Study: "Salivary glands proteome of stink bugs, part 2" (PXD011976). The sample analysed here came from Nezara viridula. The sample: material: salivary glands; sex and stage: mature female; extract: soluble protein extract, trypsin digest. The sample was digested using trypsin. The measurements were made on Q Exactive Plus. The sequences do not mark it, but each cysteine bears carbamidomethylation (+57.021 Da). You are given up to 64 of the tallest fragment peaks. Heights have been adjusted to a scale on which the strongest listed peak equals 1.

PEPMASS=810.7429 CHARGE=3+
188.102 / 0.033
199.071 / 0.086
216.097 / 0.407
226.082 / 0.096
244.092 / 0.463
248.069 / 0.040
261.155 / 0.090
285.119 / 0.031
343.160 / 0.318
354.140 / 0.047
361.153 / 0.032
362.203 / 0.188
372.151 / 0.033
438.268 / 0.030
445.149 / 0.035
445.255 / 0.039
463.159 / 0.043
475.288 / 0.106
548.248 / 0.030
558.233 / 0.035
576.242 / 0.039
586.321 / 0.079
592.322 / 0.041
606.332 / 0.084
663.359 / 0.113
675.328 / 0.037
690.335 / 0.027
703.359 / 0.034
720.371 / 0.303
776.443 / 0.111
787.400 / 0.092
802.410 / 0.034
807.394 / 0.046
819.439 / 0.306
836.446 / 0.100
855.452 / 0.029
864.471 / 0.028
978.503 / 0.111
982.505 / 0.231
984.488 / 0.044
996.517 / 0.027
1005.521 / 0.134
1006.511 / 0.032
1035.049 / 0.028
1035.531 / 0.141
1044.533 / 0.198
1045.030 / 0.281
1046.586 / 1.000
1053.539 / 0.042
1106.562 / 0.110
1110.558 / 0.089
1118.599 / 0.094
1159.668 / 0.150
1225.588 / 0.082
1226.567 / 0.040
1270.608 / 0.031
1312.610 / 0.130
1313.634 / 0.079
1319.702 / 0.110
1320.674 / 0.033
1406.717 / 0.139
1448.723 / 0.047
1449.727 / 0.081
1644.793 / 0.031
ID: NEVPPHIFAISDGAYVNMLTNK
Assignment confidence: 99%
Not ruled out: none close
Theoretical neutral mass: 2429.2049 Da
Backbone bonds with an ion: 15 of 21
Order not fixed by the main ion series: N1-E2, P4-I7, F8-A9, N21-K22
Labelled peaks: y2 (261.155), y3 (362.203), y4 (475.288), y5 (606.332), y6 (720.371), y7 (819.439), y8 (982.505), y9 (1053.539), y10 (1110.558), y11 (1225.588), y12 (1312.610), y19²⁺ (1044.533), b2 (244.092), b3 (343.160), b7 (787.400), b9 (1005.521), b10 (1118.599), b12 (1320.674), b14 (1448.723), y7-NH3 (802.410), y9-H2O (1035.531), b2-H2O (226.082), a2 (216.097), internal-PPHI (445.255), internal-PPHIF (592.322), internal-PPHIFA (663.359), y19²⁺+i (1045.030), b14+i (1449.727)
Looks chimeric with: NTSCLPISQFVDLK [z=2] - b4 (463.159), b5 (576.242), y7 (836.446), y9 (1046.586), y10 (1159.668), y11 (1319.702)